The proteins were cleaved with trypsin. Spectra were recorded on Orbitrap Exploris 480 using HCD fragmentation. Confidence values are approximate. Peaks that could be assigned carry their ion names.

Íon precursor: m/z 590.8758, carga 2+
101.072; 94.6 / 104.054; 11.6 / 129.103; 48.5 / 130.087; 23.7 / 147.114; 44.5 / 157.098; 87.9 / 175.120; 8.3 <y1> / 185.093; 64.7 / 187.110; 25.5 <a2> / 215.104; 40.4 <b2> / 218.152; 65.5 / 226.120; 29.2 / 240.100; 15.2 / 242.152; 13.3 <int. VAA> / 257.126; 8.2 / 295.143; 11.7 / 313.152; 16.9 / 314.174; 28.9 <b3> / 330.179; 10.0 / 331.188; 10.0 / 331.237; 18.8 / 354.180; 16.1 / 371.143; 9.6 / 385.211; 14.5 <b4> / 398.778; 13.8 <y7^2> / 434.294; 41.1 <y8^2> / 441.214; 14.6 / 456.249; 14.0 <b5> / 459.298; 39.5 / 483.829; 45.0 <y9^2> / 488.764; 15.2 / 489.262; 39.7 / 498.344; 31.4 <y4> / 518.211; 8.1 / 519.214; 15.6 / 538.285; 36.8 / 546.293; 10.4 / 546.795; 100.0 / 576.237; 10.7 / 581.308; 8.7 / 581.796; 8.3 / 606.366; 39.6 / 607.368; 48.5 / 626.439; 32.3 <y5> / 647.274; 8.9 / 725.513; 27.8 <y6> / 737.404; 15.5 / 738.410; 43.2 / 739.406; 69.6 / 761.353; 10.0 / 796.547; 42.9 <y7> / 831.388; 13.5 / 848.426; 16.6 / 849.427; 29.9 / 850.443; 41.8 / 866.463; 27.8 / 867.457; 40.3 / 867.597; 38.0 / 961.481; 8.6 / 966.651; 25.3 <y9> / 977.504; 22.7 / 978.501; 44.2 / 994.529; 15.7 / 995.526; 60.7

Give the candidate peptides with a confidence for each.
DVVAAVKPLLR
Confidence: firm
Likely also present: SPQQMFGALAK, 2+, precursor 589.31. Ions: 147.11 y1, 185.09 b2, 218.15 y2, 313.15 b3, 331.24 y3, 441.21 b4, 459.30 y5, 606.37 y6, 737.40 y7